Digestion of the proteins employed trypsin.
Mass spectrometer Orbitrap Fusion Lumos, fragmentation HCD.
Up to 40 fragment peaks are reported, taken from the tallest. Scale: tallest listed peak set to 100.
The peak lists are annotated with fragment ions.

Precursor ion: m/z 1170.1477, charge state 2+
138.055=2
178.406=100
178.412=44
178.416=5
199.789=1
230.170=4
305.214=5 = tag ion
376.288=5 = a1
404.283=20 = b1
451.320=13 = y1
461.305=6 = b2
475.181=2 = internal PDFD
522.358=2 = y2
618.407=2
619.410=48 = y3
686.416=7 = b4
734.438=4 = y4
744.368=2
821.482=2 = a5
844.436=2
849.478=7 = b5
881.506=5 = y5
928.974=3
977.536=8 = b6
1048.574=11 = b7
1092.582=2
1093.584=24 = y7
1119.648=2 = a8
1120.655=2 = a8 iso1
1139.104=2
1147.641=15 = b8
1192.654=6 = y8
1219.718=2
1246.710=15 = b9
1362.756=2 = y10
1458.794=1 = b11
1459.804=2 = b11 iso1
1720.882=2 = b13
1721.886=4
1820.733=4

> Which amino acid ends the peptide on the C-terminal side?
Lysine [K].

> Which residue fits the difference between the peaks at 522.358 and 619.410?
Gap 97.052: proline (P), residue mass 97.053.

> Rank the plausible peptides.
* [+304.2071]-VGPQYQAVVPDFDPAK[+304.2071]	99%

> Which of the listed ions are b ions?
b1, b2, b4, b5, b6, b7, b8, b9, b11 and b13.

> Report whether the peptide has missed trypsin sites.
No site was missed.

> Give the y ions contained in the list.
y1, y2, y3, y4, y5, y7, y8 and y10.